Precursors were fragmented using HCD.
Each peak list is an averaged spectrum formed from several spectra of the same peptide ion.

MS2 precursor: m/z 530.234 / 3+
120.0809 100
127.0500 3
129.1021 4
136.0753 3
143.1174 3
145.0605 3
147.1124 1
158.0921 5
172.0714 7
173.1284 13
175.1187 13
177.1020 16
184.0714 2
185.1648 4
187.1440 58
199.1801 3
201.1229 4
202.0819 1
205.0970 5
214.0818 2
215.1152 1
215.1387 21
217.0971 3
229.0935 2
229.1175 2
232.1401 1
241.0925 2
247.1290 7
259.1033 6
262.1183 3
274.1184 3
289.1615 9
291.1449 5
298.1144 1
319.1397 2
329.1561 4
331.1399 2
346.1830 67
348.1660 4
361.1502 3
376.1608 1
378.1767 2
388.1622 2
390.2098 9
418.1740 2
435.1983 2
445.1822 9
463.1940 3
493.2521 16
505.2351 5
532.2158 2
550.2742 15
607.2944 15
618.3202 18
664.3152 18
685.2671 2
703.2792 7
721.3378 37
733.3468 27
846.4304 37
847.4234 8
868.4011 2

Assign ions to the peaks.
y1 +R at 175.1187 | y2 +G at 232.1401 | y3 +G at 289.1615 | y4 +G at 346.1830 | y5 +F at 493.2521 | y5²⁺ at 247.1290 | y6 +G at 550.2742 | y7 +G at 607.2944 | y8 +G at 664.3152 | y9 +G at 721.3378 | y10 +F at 868.4011 | b3 +GGG at 172.0714 | b4 +S at 259.1033 | b6 +GF at 463.1940 | y1-NH3 at 158.0921 | y2-NH3 at 215.1152 | y4-NH3 at 329.1561 | b4-H2O at 241.0925 | b5-H2O at 298.1144 | b6-H2O at 445.1822 | b7-H2O at 532.2158 | b10-H2O at 703.2792 | a6 at 435.1983 | GS-H2O internal at 127.0500 | GS internal at 145.0605 | GF-CO internal at 177.1020 | GGS-H2O internal at 184.0714 | GGS internal at 202.0819 | GF internal at 205.0970 | GGGG internal at 229.0935 | GGF internal at 262.1183 | GGGF internal at 319.1397 | immonium F at 120.0809

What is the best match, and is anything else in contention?
GGGSGFSGGGFGGGGFGGGR
Confidence: near certain, 99%
Lower-ranked matches: none